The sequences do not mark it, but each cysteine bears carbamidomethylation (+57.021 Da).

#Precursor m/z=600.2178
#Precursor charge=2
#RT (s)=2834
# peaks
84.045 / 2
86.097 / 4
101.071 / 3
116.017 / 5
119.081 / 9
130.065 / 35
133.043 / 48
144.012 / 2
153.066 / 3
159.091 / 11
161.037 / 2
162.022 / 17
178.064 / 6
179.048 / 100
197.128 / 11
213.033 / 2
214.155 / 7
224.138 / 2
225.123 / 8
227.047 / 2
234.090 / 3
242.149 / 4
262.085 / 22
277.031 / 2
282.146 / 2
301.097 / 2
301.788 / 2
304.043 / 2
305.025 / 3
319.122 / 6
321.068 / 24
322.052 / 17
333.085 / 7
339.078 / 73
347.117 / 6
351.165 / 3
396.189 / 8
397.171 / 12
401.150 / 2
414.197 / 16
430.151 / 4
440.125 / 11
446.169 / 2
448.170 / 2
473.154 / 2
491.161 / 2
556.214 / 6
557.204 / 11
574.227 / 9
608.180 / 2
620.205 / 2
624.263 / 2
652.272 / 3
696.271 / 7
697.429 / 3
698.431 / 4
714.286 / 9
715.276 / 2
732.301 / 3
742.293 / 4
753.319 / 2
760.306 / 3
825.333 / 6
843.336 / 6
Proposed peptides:
  QLGDCWTCC (prob. 0.99)
Mods: only the fixed ones | Formula: C47H70N14O17S3 | Monoisotopic mass: 1198.4206 Da | Precursor error: +0.4 ppm | Explained intensity: 70% | Source protein: Uncharacterized protein (SMACR_05197, A0A8S8ZSJ1) | Location: 102-110 | Taxon: Sordaria macrospora | Measured neutral mass: 1198.421 Da | Peptide ends: one end was not made by the enzyme | Residues the ladder does not order: Q1-L2, G3-D4
Peak annotations: 84.045 [imm Q-NH3], 86.097 [imm L/I], 101.071 [a1], 133.043 [imm C(cam)], 159.091 [imm W], 161.037 [y1-H2O], 179.048 [y1], 214.155 [a2], 224.138 [b2-H2O], 225.123 [b2-NH3], 234.090 [TC-CO internal], 242.149 [b2], 262.085 [TC internal], 282.146 [b3-NH3], 319.122 [CW-CO internal], 321.068 [y2-H2O], 333.085 [GDC internal], 339.078 [y2], 347.117 [CW internal], 396.189 [b4-H2O], 397.171 [b4-NH3], 414.197 [b4], 440.125 [y3], 446.169 [LGDC internal], 556.214 [b5-H2O], 557.204 [b5-NH3], 574.227 [b5], 742.293 [b6-H2O], 760.306 [b6], 843.336 [b7-H2O]

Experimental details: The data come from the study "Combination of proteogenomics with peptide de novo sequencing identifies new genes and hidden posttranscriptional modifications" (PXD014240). Taxon: Sordaria macrospora. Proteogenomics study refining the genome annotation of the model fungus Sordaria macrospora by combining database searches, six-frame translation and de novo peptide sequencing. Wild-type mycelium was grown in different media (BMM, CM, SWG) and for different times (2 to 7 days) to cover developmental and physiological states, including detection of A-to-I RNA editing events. Recorded for this sample: strain: R19027 (wild type); genotype: wild type; genome: PRJNA391581; material: mycelium; time: 7 days; medium: BMM liquid medium; method: trypsin digestion, pH 8. Peptides were generated by digestion with trypsin.